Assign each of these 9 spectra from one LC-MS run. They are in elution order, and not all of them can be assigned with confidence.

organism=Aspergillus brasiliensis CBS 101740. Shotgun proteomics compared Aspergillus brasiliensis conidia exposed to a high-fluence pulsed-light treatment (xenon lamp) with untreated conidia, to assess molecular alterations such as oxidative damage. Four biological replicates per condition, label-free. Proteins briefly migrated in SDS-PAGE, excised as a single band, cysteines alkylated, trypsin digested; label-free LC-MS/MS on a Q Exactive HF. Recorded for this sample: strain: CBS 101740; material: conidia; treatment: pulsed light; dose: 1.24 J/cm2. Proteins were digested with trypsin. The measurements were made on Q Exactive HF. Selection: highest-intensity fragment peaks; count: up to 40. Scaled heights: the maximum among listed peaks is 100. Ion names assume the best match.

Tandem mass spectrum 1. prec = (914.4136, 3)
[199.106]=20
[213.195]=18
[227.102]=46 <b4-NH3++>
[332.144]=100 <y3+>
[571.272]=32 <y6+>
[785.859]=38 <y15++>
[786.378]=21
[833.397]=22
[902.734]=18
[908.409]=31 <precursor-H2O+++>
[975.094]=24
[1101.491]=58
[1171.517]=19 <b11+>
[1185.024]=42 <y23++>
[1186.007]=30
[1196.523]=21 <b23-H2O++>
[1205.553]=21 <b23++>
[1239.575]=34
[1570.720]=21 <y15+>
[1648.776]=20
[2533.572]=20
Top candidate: EDKPEEETAAAP(+15.99)EDKGEEAKPAAPES (20%) or EDKPEEETAAAPEDKGEEAKP(+15.99)AAPES (10%)
The site of the modification is ambiguous.

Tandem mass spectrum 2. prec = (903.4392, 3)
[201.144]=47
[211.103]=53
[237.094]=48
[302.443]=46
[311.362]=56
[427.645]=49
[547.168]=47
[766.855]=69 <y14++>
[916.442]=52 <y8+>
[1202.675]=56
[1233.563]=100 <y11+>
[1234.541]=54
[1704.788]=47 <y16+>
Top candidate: GSTQFLSIAPGDPTTPGYPSKPGC(+57.02)DR at M+2 (60%)

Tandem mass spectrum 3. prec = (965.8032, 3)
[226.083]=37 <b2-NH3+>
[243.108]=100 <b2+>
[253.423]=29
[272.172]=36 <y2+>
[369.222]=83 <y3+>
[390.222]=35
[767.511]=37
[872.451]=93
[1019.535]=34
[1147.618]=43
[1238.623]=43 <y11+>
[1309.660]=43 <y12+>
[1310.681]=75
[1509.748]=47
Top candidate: NQFQGAVSTM(+15.99)YAATVATEGGQFIHPPR at M+1 (60%)

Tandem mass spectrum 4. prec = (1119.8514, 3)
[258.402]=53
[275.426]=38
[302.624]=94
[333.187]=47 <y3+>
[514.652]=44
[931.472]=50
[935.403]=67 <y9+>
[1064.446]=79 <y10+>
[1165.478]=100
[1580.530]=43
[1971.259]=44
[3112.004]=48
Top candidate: KLGLDEQFPGVEEADGEYTLTEAAETDDGTR at M+1 (60%)

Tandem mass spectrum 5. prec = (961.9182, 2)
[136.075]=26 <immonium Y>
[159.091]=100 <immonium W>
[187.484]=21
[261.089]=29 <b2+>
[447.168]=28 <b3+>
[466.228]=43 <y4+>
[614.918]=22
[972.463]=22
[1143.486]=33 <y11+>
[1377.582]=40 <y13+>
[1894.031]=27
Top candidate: EMWVYAGDGEGYVN(+0.98)GFK (85%)
Elemental formula: C88H119N19O28S | Calculated monoisotopic mass: 1921.8193 Da | Matched intensity: 77% | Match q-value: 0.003 | Protein's organism: Aspergillus brasiliensis

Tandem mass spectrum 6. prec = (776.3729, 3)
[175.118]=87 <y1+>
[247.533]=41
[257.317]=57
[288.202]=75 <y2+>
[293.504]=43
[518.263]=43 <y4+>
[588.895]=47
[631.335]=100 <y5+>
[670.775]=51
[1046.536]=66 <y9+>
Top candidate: LTANDYADGSEAASSQLLDDLR at M+2 (60%)

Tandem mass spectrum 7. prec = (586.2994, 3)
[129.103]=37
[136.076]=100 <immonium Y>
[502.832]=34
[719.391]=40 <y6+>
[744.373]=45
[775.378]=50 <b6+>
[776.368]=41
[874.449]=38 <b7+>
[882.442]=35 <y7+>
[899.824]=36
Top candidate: DQRFEVVYNMLSVR at M+1 (60%)

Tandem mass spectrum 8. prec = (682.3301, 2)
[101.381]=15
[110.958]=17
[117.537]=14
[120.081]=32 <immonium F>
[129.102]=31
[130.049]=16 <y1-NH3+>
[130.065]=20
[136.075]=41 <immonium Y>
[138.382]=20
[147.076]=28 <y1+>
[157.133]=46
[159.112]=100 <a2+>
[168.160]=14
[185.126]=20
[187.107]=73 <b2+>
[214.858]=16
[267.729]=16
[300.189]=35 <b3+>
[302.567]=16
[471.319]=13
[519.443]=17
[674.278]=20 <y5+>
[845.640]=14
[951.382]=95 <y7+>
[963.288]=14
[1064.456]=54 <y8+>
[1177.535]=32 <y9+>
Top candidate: SVLLNYFQTEQ with a sodium ion in place of a proton (+21.982 Da); the site is not settled (90%)
Protein's organism: Aspergillus brasiliensis

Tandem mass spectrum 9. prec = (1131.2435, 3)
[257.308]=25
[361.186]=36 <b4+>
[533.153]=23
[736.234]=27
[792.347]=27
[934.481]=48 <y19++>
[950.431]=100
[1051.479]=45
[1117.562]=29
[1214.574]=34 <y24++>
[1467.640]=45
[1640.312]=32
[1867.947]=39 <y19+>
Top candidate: AFAAVLEFLEQDSTPGVVVSTSDHETGGLSVAR at M+2 (60%)